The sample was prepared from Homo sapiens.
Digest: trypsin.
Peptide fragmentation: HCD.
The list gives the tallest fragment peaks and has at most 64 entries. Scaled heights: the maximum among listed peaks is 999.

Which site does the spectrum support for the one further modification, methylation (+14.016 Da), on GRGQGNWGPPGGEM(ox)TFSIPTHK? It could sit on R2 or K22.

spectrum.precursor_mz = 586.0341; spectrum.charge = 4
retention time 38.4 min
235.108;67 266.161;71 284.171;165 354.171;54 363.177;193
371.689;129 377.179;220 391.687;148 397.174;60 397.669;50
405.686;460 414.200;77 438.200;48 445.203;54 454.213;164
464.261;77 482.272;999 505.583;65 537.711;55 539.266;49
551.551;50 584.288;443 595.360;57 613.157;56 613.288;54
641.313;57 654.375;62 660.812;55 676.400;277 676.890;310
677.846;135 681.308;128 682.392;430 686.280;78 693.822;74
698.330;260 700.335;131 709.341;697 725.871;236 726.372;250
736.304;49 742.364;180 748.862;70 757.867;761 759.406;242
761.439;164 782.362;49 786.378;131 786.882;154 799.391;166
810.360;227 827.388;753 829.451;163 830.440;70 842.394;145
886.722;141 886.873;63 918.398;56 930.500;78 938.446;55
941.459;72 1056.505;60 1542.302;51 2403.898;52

With the modification at R2, the peptide reads GR(me)GQGNWGPPGGEM(ox)TFSIPTHK. Putting the modification on R2 matches y4 at 482.272, y14++ at 757.867 and b8 at 827.388; putting it on K22 does not.

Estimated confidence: 99%
Fragment ions: 235.11 = int(FS), 266.16 = y2-H2O, 284.17 = y2, 377.18 = b7-NH3++, 405.69 = b8-NH3++, 414.20 = b8++, 438.20 = int(PPGGE), 454.21 = b9-NH3++, 464.26 = y4-H2O, 482.27 = y4, 505.58 = y14+++, 539.27 = y9++, 584.29 = b6, 595.36 = y5, 660.81 = y12++, 682.39 = y6, 700.34 = y13-H2O++, 709.34 = y13++, 725.87 = y14-CH4SO++, 726.37 = y14-CH4SO++ 13C, 748.86 = y14-H2O++, 757.87 = y14++, 786.38 = y15++, 786.88 = y15++ 13C, 799.39 = a8, 810.36 = b8-NH3, 827.39 = b8, 829.45 = y7, 930.50 = y8